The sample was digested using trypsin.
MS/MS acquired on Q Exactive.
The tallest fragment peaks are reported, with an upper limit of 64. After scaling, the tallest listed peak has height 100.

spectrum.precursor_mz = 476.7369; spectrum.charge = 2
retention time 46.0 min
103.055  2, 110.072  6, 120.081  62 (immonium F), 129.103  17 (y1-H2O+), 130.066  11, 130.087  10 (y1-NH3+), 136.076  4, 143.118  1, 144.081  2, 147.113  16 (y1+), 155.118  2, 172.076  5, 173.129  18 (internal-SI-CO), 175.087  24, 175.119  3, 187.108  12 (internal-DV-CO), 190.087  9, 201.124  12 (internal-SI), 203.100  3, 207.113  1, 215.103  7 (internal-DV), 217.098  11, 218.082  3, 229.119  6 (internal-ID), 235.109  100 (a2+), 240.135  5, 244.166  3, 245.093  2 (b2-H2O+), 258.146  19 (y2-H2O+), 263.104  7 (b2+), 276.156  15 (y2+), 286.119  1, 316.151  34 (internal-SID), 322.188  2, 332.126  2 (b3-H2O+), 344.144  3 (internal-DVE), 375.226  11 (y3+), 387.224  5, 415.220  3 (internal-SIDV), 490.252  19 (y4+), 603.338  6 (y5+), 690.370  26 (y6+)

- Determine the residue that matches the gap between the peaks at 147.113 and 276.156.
  The difference is 129.043, which corresponds to glutamate (E), residue mass 129.043.

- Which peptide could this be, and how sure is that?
  DFSIDVEK (prob. 0.99)

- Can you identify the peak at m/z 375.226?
  Ion y3+ is the peak at m/z 375.226: the last 3 residues (VEK), charge 1+.

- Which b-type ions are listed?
  b2.